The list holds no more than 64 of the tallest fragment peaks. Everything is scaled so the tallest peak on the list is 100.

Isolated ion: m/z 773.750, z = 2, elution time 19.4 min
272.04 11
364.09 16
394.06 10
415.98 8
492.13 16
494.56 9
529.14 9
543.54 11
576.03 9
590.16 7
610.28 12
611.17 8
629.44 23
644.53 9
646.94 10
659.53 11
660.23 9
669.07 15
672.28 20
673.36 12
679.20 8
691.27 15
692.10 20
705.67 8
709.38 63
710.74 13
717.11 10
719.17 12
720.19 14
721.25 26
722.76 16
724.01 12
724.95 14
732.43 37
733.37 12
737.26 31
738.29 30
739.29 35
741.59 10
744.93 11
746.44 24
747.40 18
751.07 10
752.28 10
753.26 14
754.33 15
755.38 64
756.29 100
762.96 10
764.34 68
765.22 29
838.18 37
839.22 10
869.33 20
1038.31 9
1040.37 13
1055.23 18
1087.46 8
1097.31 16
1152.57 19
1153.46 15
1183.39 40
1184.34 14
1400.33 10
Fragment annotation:
  364.09 y3
  869.33 y8
  1040.37 y10
  1097.31 y11
  629.44 y12++
  838.18 b7
  1055.23 b9
  1183.39 b11
  1400.33 b13
  691.27 y7-H2O
  272.04 b2-H2O
  660.23 b6-H2O
  492.13 y5 or y9++
  709.38 y7 or y13++
  764.34 prec-H2O++
  839.22 b7 iso1
  1184.34 b11 iso1
Peptide candidates:
1. [+42.0106]-SC[+57.0215]C[+57.0215]GGNC[+57.0215]GC[+57.0215]GAGC[+57.0215]K (0.99)
Calculated monoisotopic mass: 1545.4887 Da; Backbone bonds with an ion: 8 of 13; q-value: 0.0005; Measured neutral mass: 1545.485 Da

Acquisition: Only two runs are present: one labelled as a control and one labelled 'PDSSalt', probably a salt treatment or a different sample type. Digestion enzyme: trypsin. The fragments were produced by CID. Low-resolution MS/MS; allow 0.5 m/z on fragment masses.